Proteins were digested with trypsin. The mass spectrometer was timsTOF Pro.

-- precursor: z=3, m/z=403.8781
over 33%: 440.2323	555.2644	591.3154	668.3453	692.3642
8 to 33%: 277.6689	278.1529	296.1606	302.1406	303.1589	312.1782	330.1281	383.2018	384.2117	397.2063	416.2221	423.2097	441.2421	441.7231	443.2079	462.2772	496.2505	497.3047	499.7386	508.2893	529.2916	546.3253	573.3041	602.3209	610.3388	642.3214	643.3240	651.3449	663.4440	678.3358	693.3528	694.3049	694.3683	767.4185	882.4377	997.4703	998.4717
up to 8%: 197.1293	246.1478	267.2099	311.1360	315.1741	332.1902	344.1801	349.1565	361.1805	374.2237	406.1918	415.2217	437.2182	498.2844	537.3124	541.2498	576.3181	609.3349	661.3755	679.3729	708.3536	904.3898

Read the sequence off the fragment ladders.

Since the precursor at m/z 403.8781 has charge 3+, its neutral mass is 1208.612 Da.

From a start of water plus a proton (19.018), the y ions read from the C-terminal end:
y2 312.1782: +293.1604 = perhaps H + R (order unknown)
y3 440.2323: +128.0541 = Q
y4 555.2644: +115.0321 = D
y5 668.3453: +113.0809 = L/I
y6 767.4185: +99.0732 = V
y7 882.4377: +115.0192 = D
y8 997.4703: +115.0326 = D
Taking the last y ion from MH+ leaves 212.15 = perhaps L/I + V (order unknown)

Sequence with mass gaps: {212.15}DDVLDQ{293.1604}. L stands for leucine or isoleucine, which have the same mass.

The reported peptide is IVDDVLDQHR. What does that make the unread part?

- IV: calculated 212.152, observed 212.15
- HR: calculated 293.160, observed 293.1604
Whole peptide: calculated 1208.615 Da, measured 1208.612.

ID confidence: 99%
Annotated peaks: 312.1782 is y2 | 440.2323 is y3 | 555.2644 is y4 | 668.3453 is y5 | 767.4185 is y6 | 384.2117 is y6^2+ | 882.4377 is y7 | 441.7231 is y7^2+ | 997.4703 is y8 | 443.2079 is b4 | 423.2097 is y3-17 | 330.1281 is internal VDD